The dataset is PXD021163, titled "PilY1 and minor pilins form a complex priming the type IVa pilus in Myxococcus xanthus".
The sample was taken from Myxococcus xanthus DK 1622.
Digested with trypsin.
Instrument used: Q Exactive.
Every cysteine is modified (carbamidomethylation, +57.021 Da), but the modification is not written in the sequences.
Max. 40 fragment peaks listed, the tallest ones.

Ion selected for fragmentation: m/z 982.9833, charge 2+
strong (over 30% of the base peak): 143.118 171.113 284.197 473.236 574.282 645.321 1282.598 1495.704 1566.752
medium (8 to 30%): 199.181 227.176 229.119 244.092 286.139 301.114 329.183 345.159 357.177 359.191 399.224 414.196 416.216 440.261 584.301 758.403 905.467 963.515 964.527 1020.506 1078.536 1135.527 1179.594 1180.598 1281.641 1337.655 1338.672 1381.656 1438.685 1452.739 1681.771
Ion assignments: 359.191 [y3 +PDK], 416.216 [y4 +G], 473.236 [y5 +G], 574.282 [y6 +T], 645.321 [y7 +A], 758.403 [y8 +I], 905.467 [y9 +F], 1020.506 [y10 +D], 1135.527 [y11 +D], 1282.598 [y12 +F], 1381.656 [y13 +V], 1438.685 [y14 +G], 1495.704 [y15 +G], 1566.752 [y16 +A], 1681.771 [y17 +D], 171.113 [b2 +GL], 284.197 [b3 +L], 399.224 [b4 +D], 584.301 [b7 +AGG], 143.118 [a2], 199.181 [int LL-CO], 227.176 [int LL], 229.119 [int LD], 244.092 [int DAG], 301.114 [int DAGG], 357.177 [int LDAG]
Top candidate: GLLDAGGVFDDFIATGGPDK
Confidence in the match: confident
Mods: none | Formula: C88H133N21O30 | Mass error: -0.3 ppm | Intensity explained: 81% | Cleavages seen: 16 of 19 | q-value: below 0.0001 | Observed mass: 1963.952 Da